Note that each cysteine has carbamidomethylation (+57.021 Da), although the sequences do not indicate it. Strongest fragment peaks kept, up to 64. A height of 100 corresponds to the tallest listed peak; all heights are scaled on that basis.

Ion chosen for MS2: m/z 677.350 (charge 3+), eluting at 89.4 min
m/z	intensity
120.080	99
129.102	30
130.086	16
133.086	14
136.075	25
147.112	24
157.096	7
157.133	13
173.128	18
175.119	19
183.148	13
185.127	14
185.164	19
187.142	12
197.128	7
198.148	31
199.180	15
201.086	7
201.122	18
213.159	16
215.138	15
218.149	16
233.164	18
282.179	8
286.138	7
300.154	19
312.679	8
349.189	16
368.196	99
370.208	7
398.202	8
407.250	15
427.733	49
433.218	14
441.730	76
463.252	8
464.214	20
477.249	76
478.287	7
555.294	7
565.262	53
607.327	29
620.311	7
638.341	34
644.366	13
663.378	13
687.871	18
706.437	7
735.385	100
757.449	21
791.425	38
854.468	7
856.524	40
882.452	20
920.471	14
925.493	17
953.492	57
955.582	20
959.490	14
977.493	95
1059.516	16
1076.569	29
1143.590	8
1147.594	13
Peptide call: RHLAEQFAVGEIITDMAK isolated at M+1
Conf.: fairly confident, 90%
Modified residues: none | Molecular formula: C89H145N25O27S | Bond coverage: 14 of 17 | Protein: Serine/threonine-protein kinase VRK1 (VRK1, Q99986) | Residues: 17-34 | Species: Homo sapiens
Assigned peaks:
147.112 y1
218.149 y2
349.189 y3
464.214 y4
565.262 y5
791.425 y7
920.471 y8
977.493 y9
1076.569 y10
1147.594 y11
407.250 b3
478.287 b4
607.327 b5
735.385 b6
368.196 b6++
882.452 b7
441.730 b7++
953.492 b8
477.249 b8++
555.294 b10++
129.102 y1-H2O
130.086 y1-NH3
201.122 y2-NH3
959.490 y9-H2O
433.218 b7-NH3++
925.493 a8
157.096 internal VG
157.133 internal LA-CO
185.127 internal LA
187.142 internal IT-CO
197.128 internal IT-H2O
201.086 internal AE
215.138 internal IT
286.138 internal VGE
300.154 internal GEI
120.080 F immonium

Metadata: The sample was taken from Homo sapiens. Sample conditions: run type: fraction series; strain: HEK293; material: cells; dose: 1 mg peptide; fraction: 03. Protein digestion was performed with trypsin. Fragmentation used: HCD.